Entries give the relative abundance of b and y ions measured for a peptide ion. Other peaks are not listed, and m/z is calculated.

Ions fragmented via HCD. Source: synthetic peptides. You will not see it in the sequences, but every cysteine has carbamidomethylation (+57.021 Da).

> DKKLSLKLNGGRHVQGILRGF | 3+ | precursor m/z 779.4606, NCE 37
166.0863	180	y1
244.1292	140	b2
372.2242	70	b3
485.3082	160	b4
492.2929	50	y4
572.3402	90	b5
648.8678	70	y12++
662.3984	90	y6
705.8893	160	y13++
762.4313	380	y14++
790.4570	100	y7
826.4788	559	y15++
883.0208	270	y16++
889.5254	50	y8
926.5369	999	y17++
983.0789	849	y18++
1026.5844	140	y9
1047.1263	200	y19++

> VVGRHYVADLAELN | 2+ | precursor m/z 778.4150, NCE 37
133.0608	160	y1
199.1441	30	b2
246.1448	90	y2
406.2323	100	b7++
412.2667	60	b4
441.7509	70	b8++
499.2643	999	b9++
549.3256	60	b5
555.8063	160	b10++
591.3250	80	b11++
655.8462	20	b12++
712.3889	70	b6
811.4573	50	b7
882.4944	30	b8
997.5214	270	b9
1110.6055	40	b10
1181.6426	40	b11
1310.6852	60	b12

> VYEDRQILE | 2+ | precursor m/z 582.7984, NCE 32
148.0604	270	y1
261.1445	310	y2
263.1390	180	b2
396.1878	130	b6++
452.7298	30	b7++
658.3882	90	y5
663.3097	90	b5
773.4152	240	y6
791.3682	470	b6
902.4578	999	y7
904.4523	659	b7
1017.5364	170	b8
1065.5211	390	y8

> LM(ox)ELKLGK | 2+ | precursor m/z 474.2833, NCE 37
147.1128	320	y1
204.1343	769	y2
261.1267	500	b2
279.7023	10	y5++
317.2183	999	y3
390.1693	689	b3
417.7413	330	y7++
445.3133	639	y4
503.2534	70	b4
558.3973	599	y5
631.3484	160	b5
687.4399	919	y6
744.4324	50	b6
801.4539	10	b7
834.4753	340	y7